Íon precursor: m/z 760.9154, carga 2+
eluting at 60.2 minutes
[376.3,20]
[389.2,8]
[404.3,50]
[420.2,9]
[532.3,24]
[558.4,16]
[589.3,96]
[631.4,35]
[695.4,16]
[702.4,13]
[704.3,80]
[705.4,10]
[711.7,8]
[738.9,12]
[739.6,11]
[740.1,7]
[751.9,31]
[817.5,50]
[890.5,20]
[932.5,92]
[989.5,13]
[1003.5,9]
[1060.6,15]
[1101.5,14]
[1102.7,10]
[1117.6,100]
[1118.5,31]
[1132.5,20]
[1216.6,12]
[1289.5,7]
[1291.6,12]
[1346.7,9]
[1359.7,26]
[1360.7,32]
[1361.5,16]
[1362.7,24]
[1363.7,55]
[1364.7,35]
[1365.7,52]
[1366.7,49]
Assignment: [TMTpro]-VGAVADDAETLR (prob. 0.99)
Mods: a TMTpro tag on the N-terminus
Formula: C58[13C]7H110N16[15N]2O23
Monoisotopic mass: 1519.8167 Da
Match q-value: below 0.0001
Source protein: Molybdopterin molybdenumtransferase (KY5_3382c, A0A291Q9C8)
Residues: 254-265
Precursor neutral mass: 1519.816 Da
Identified fragments:
- 389.2: y3
- 589.3: y5
- 704.3: y6
- 890.5: y8
- 989.5: y9
- 1060.6: y10
- 1117.6: y11
- 404.3: b1
- 532.3: b3
- 631.4: b4
- 702.4: b5
- 817.5: b6
- 932.5: b7
- 1003.5: b8
- 1132.5: b9
- 1346.7: b11
- 376.3: a1
- 751.9: p-H2O(2+)
- 705.4: y6 isotope
- 1118.5: y11 isotope

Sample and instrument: Source species: Streptomyces formicae. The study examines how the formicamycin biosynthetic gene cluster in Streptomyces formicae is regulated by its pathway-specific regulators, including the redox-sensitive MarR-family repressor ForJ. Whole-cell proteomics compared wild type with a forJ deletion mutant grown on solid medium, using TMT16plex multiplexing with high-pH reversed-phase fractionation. The sample was digested using trypsin. Note that the data were acquired on Orbitrap Eclipse with CID fragmentation. Fragments were measured at unit resolution, so match them within 0.5 m/z.